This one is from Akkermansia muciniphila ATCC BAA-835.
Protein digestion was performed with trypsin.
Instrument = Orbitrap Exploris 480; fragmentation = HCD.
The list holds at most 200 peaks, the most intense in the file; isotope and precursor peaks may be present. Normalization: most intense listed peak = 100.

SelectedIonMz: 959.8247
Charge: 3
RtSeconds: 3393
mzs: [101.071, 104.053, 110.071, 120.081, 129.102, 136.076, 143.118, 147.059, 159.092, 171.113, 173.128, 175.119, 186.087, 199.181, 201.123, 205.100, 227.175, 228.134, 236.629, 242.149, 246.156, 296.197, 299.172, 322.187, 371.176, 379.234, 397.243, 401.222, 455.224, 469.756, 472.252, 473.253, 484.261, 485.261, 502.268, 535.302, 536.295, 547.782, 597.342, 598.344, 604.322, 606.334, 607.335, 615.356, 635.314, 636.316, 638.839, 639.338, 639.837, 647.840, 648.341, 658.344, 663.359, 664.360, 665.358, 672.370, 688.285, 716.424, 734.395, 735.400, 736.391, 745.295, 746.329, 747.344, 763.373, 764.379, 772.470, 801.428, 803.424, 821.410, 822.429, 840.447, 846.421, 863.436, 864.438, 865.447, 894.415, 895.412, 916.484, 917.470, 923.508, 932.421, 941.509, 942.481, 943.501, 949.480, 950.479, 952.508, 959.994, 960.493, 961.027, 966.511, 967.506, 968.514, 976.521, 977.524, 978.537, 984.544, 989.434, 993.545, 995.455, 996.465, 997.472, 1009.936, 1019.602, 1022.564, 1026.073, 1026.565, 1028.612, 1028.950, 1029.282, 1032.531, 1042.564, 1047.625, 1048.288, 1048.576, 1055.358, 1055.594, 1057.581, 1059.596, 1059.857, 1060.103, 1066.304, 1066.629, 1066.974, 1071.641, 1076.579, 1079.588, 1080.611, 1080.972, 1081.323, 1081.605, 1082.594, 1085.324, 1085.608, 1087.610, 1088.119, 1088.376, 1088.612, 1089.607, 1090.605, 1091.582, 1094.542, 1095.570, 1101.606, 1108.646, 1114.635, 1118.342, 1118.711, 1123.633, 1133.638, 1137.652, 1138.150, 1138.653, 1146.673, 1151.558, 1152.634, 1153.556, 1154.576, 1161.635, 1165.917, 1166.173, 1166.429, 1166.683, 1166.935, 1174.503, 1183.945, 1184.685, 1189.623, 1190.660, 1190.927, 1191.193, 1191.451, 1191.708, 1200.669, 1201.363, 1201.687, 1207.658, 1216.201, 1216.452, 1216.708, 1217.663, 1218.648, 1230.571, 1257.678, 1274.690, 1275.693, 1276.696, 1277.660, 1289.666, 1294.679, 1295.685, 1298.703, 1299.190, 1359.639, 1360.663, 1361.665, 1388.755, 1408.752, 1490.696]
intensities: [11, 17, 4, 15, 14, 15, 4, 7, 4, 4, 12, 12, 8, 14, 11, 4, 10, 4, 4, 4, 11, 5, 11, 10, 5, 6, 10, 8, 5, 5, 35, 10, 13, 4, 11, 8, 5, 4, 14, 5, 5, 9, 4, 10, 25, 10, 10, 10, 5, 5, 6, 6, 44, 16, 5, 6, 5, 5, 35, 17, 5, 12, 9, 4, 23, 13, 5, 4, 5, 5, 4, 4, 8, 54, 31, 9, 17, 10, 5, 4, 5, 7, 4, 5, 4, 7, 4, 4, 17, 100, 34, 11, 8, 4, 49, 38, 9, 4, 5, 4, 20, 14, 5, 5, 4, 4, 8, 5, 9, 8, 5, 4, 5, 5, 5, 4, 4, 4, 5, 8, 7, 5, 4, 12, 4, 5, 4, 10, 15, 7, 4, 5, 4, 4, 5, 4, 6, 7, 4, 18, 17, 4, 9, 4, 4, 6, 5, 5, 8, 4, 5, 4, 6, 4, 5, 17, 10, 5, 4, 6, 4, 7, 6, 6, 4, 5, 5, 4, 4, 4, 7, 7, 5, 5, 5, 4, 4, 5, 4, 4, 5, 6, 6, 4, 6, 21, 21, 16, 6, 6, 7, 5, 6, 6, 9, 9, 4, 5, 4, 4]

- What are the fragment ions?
  175.119 is y1 +R | 322.187 is y2 +F | 535.302 is y4 +NV | 606.334 is y5 +A | 663.359 is y6 +G | 734.395 is y7 +A | 863.436 is y8 +E | 976.521 is y9 +I | 1089.607 is y10 +L | 1217.663 is y11 +Q | 1274.690 is y12 +G | 227.175 is b2 +II | 401.222 is b3 +C[Propionamide] | 502.268 is b4 +T | 615.356 is b5 +I | 672.370 is b6 +G | 941.509 is b9 +PAT | 1359.639 is b13 | 1490.696 is b14 +M | 846.421 is y8-NH3 | 536.295 is y10-H2O 2+ | 1094.542 is y21-H2O 2+ | 484.261 is b4-H2O | 597.342 is b5-H2O | 923.508 is b9-H2O | 199.181 is a2 | 143.118 is IG-CO internal | 171.113 is IG internal | 186.087 is GQ internal | 242.149 is QL internal | 299.172 is LGQ internal | 101.071 is imm(Q) | 104.053 is imm(M) | 120.081 is imm(F) | 485.261 is b4-H2O iso1 | 598.344 is b5-H2O iso1 | 607.335 is y5 iso1 | 664.360 is y6 iso1 | 665.358 is y6 iso2 | 735.400 is y7 iso1 | 864.438 is y8 iso1 | 865.447 is y8 iso2 | 977.524 is y9 iso1 | 1090.605 is y10 iso1 | 1275.693 is y12 iso1 | 1276.696 is y12 iso2

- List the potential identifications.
  1. IIC[Propionamide]TIGPATDTSDMLGQLIEAGANVFR (prob. 90%)